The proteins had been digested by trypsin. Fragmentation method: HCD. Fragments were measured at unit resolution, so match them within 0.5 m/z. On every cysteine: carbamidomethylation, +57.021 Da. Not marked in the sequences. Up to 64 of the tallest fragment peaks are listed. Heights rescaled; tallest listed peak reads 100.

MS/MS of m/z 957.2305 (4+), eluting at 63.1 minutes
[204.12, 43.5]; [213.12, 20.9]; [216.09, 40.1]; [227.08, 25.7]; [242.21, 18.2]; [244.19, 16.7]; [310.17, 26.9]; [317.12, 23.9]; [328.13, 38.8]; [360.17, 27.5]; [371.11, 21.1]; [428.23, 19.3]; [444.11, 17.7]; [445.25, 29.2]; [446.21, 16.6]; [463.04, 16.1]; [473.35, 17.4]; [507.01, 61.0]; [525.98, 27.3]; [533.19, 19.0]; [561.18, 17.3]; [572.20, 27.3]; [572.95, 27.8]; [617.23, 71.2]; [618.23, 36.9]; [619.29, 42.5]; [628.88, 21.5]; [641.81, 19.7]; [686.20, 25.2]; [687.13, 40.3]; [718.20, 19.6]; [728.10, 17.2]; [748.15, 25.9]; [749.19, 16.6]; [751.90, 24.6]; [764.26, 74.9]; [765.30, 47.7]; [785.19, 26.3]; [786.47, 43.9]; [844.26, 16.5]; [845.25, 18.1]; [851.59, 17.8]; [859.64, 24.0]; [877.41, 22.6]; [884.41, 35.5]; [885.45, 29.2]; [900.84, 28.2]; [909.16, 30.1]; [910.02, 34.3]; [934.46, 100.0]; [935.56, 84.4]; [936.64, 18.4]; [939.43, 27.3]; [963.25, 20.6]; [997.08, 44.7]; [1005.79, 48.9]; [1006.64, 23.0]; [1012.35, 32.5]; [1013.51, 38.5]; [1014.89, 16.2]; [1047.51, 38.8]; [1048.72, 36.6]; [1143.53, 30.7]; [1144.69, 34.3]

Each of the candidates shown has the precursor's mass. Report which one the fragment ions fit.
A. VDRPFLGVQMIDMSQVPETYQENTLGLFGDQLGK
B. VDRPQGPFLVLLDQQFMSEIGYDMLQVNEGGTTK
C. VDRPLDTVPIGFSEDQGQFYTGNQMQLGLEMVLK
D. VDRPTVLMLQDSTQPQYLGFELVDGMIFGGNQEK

Answer: A (VDRPFLGVQMIDMSQVPETYQENTLGLFGDQLGK). Matched b and y ions by option: 22 for A, 3 for B, 6 for C and 2 for D.

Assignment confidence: 0.99
Peak labels: y9 = 934.46; y7 = 764.26; y6 = 617.23; b9(2+) = 507.01; y18(2+) = 1005.79; y7 M+1 = 765.30; y2 = 204.12; y10 = 1047.51; y6 M+1 = 618.23; b8 = 884.41; b9 = 1012.35; b10 = 1143.53; b16(2+) = 909.16; y4 = 445.25; b10(2+) = 572.20; b12(2+) = 686.20; b13(2+) = 751.90; b15(2+) = 859.64; y3 = 317.12; y8 = 877.41; b11(2+) = 628.88; b3 = 371.11